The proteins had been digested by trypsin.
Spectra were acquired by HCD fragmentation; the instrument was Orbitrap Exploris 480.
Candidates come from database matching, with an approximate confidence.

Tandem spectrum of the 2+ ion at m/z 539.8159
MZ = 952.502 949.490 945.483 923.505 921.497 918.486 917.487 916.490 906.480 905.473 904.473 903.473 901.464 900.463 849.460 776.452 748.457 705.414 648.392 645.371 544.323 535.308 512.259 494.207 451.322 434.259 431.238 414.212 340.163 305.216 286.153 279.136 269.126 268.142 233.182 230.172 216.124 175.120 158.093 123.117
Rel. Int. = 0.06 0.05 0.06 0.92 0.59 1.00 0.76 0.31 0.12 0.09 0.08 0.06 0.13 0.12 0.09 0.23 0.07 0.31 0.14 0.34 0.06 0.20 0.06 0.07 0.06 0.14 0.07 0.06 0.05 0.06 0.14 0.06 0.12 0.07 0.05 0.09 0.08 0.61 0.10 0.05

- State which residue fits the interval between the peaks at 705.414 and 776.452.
  Spacing 71.038 -> alanine (A), residue mass 71.037.

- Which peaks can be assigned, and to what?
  {"175.120": "y1", "431.238": "y4", "216.124": "y4(2+)", "544.323": "y5", "645.371": "y6", "434.259": "b1", "535.308": "b2", "648.392": "b3", "705.414": "b4", "776.452": "b5", "158.093": "y1-17", "286.153": "y2-17", "414.212": "y4-17", "748.457": "a5", "305.216": "intact tag"}

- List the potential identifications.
    [+304.2071]-ETLGAQR (firm, 99%)

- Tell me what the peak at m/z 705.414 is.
  The peak at m/z 705.414 is b4: the first 4 residues (ETLG), charge 1+.

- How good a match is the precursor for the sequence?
  A theoretical m/z of 539.8124 puts the error at +6.4 ppm.